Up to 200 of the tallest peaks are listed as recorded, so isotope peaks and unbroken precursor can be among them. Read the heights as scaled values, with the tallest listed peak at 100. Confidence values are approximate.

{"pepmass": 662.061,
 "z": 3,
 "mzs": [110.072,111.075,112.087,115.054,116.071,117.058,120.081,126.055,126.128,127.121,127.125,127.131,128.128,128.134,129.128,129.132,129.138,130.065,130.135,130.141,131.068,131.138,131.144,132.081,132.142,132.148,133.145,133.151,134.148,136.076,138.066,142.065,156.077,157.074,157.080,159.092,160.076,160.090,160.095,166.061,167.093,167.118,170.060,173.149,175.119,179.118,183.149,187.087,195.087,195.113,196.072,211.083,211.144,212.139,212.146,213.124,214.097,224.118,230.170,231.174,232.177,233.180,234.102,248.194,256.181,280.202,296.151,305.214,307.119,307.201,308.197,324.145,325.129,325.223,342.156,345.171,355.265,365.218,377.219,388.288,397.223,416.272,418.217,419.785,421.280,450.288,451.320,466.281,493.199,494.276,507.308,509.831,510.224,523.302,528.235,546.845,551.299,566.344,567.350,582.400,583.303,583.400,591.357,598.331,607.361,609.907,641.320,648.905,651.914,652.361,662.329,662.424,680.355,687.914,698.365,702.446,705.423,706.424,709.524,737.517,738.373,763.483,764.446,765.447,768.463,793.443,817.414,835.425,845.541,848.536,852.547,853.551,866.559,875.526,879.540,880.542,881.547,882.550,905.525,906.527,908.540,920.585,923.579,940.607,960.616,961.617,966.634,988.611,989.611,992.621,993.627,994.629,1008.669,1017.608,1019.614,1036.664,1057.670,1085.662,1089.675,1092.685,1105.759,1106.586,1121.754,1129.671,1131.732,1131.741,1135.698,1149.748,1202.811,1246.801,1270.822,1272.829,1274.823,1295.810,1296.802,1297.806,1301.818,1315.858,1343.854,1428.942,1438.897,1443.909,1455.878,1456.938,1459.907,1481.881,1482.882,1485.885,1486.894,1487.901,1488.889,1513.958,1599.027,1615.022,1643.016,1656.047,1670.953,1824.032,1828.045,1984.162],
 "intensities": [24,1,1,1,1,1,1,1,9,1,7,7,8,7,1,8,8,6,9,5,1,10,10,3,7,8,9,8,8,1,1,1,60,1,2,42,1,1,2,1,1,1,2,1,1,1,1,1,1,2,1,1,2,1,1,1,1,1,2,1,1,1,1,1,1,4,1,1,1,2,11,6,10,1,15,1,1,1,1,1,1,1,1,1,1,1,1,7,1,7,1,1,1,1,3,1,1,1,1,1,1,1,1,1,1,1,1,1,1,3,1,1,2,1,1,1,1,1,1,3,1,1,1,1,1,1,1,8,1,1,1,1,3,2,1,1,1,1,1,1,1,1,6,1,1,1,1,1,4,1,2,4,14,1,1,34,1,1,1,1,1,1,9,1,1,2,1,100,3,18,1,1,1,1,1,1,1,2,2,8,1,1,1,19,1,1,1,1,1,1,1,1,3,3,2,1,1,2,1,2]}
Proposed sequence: [TMTpro]-K[TMTpro]EGLLPPLWWH
Probability: 0.99
Molecular formula: C85[13C]14H148N18[15N]4O20
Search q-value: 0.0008
Organism: Python bivittatus
Observed mass: 1983.161 Da
Termini: one end was not made by the enzyme
Annotation: H immonium 110.07, H immonium isotope 111.08, reporter ion 126.13, reporter ion 127.12, reporter ion 127.13, reporter ion 127.13, reporter ion 128.13, reporter ion 128.13, reporter ion 129.13, reporter ion 129.13, reporter ion 129.14, reporter ion 130.14, reporter ion 130.14, reporter ion 131.14, reporter ion 131.14, reporter ion 132.14, reporter ion 132.15, reporter ion 133.15, reporter ion 133.15, reporter ion 134.15, y1-H2O 138.07, y1 156.08, y1 isotope 157.08, W immonium 159.09, W immonium isotope 160.10, PP-CO internal 167.12, LP-CO internal 183.15, PP internal 195.11, LP internal 211.14, LP internal isotope 212.15, intact tag 305.21, LPP internal 308.20, y2-H2O 324.15, y2 342.16, PLW internal 397.22, y6 2+ 418.22, LLPP internal 421.28, PPLW internal 494.28, b4-H2O 2+ 509.83, y3-H2O 510.22, y3 528.24, PLWW internal 583.30, y4 641.32, PPLWW internal 680.36, a1 709.52, b1 737.52, y5 738.37, y6 835.43, b2 866.56, b3 923.58, a4 1008.67, b4 1036.66, a5 1121.75, b5-H2O 1131.74, b5 1149.75, b6 1246.80, a7 1315.86, b7 1343.85, a8 1428.94, b8 1456.94, a9 1615.02, b9 1643.02, precursor 1984.16

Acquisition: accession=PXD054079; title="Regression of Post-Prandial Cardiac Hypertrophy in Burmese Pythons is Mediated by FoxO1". In terms of species, the sample is from Python bivittatus. Sample conditions: material: heart ventricle tissue; mixed: pooled feeding timepoints (TMT multiplex). Proteolysis was carried out with trypsin. MS used: Q Exactive HF-X. Fragment peaks have been charge-reduced to 1+ wherever their charge could be determined.